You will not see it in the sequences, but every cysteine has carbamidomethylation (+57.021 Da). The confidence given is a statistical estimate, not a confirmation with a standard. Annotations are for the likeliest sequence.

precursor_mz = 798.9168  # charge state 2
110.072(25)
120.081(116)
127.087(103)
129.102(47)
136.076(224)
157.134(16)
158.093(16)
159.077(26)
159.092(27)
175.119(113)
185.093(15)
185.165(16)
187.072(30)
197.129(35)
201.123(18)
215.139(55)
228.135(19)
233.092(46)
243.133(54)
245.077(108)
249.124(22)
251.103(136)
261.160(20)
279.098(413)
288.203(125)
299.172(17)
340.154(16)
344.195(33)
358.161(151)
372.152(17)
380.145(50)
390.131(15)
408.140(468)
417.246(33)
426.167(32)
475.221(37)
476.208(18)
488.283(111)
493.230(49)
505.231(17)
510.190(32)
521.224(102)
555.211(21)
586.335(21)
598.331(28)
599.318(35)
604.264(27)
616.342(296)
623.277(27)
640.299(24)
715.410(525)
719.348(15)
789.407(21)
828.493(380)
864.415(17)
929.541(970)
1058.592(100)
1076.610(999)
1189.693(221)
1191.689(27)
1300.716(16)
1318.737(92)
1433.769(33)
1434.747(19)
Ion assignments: [(120.08, "imm F"), (136.08, "imm Y"), (158.09, "y1-NH3"), (175.12, "y1"), (197.13, "int. TL-H2O"), (215.14, "int. TL"), (228.14, "int. VQ"), (243.13, "int. EL"), (245.08, "int. DE"), (249.12, "int. FT"), (251.10, "a2"), (261.16, "int. LF"), (279.10, "b2"), (288.20, "y2"), (299.17, "int. VQA"), (358.16, "int. DEL"), (380.15, "a3"), (390.13, "b3-H2O"), (408.14, "b3"), (417.25, "y3"), (488.28, "y4"), (493.23, "a4"), (505.23, "int. DELF"), (521.22, "b4"), (598.33, "y5-H2O"), (599.32, "y5-NH3"), (616.34, "y5"), (715.41, "y6"), (828.49, "y7"), (864.42, "b7-H2O"), (929.54, "y8"), (1058.59, "y9-H2O"), (1076.61, "y9"), (1189.69, "y10"), (1300.72, "y11-H2O"), (1318.74, "y11"), (1433.77, "y12")]
Candidate peptides:
1. YDELFTLVQAELR 99%
Molecular formula: C73H113N17O23 | Share of listed intensity explained: 89% | Backbone bonds with an ion: 12 of 12 | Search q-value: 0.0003 | Organism: Pseudomonas aeruginosa | Observed mass: 1595.819 Da | Residues whose order the peaks leave open: none

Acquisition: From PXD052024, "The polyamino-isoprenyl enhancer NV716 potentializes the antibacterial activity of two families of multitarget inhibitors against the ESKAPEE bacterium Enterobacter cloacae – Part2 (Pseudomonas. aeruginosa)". organism=Pseudomonas aeruginosa BWHPSA046. Conditions of this sample: strain: PAO1; material: total cell lysate; extract: streptavidin enrichment of desthiobiotin-clicked proteins. Proteins were proteolysed with trypsin. Instrument: Q Exactive Plus. Charge deconvolution was applied to those fragments whose charge was readable.